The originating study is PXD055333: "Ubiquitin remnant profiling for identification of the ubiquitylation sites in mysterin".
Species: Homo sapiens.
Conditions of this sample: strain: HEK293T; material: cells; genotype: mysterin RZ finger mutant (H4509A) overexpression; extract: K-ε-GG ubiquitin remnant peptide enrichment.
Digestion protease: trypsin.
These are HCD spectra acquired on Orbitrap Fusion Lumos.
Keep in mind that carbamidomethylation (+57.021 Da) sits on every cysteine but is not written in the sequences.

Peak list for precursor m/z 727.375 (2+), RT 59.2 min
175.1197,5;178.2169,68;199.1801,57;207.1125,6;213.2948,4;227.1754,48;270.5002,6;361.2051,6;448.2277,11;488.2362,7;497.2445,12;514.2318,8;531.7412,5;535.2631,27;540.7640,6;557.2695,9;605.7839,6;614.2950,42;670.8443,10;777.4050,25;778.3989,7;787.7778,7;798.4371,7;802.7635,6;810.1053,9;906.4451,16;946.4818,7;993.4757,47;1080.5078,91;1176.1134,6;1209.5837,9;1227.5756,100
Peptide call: LLFSSEK[GG]SSWR
Match confidence: very strong, 99%
Formula: C65H100N18O20
Share of listed intensity explained: 77%
Cleavages seen: 10 of 10
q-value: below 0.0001
Taxon: Homo sapiens
Residues the ladder does not order: none
Annotated peaks: 1227.5756 y9 | 1080.5078 y8 | 199.1801 a2 | 227.1754 b2 | 993.4757 y7 | 614.2950 y9^2+ | 535.2631 y4 | 777.4050 y5 | 906.4451 y6 | 497.2445 y7^2+ | 448.2277 y3 | 670.8443 y10^2+ | 1209.5837 y9-H2O | 488.2362 y7-H2O^2+ | 605.7839 y9-NH3^2+ | 361.2051 y2 | 540.7640 y8^2+ | 175.1197 y1